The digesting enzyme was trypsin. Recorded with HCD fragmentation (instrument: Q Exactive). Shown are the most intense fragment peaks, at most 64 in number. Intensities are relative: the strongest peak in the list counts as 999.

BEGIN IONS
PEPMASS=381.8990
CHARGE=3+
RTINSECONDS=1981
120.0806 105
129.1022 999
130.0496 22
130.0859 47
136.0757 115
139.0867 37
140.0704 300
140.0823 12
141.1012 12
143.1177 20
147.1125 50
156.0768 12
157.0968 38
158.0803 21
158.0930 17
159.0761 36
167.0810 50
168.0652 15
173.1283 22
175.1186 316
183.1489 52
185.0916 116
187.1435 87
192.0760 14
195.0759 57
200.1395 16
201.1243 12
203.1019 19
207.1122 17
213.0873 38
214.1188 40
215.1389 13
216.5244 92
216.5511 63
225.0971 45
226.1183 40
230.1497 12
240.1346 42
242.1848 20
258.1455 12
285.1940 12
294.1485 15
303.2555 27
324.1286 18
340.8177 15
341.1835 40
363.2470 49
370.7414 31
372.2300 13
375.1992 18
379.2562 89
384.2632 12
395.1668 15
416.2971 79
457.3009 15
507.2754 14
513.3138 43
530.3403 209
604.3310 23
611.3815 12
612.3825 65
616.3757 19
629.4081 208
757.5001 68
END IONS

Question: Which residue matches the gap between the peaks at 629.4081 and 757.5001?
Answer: The spacing of 128.0920 matches lysine (K), whose residue mass is 128.0950.

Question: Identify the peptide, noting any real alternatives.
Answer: ETGVKVNLKR
Probability: 99%

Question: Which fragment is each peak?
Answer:
y1: 175.12
y4: 530.34
y5: 629.41
y6^2+: 379.26
y3: 416.30
y6: 757.50
y5-NH3: 612.38
y4-NH3: 513.31
b2-H2O: 213.09
y6-NH3^2+: 370.74
a2: 203.10
y1-NH3: 158.09
y3-NH3^2+: 200.14
y8^2+: 457.30
int. GVKV: 384.26
b5^2+: 258.15
int. GVK: 285.19

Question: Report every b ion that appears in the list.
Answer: b5.

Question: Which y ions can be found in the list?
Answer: y1, y3, y4, y5, y6 and y8.

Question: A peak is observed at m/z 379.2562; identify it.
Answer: Assignment for m/z 379.2562: y6^2+, i.e. the last 6 residues (KVNLKR), charge 2+.

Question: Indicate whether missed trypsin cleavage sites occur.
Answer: Yes, 2: after K5 and K9.